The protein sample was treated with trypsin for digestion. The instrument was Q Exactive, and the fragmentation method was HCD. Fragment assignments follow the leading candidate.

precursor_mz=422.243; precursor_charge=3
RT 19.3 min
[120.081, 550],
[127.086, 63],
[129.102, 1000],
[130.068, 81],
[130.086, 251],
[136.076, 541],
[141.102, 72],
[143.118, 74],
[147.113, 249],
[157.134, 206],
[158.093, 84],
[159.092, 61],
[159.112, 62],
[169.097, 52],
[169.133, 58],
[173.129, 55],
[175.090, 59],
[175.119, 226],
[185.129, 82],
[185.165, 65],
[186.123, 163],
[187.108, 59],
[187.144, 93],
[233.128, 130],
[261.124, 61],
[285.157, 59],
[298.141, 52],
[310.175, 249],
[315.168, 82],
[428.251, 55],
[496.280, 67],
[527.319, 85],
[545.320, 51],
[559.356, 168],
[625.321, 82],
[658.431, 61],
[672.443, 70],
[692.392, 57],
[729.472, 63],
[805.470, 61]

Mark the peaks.
| m/z | ion |
|---|---|
| 147.113 | y1 +K |
| 310.175 | y2 +Y |
| 496.280 | y4 +SV |
| 625.321 | y5 +E |
| 428.251 | b4 |
| 527.319 | b5 +V |
| 129.102 | y1-18 |
| 130.086 | y1-17 |
| 141.102 | b3-18^2+ |
| 143.118 | a2 |
| 315.168 | int GKE |
| 136.076 | Imm-Y |

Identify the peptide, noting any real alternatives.
IGKEVIESVYK (99%)

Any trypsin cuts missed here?
Count: 1. Location: after K3.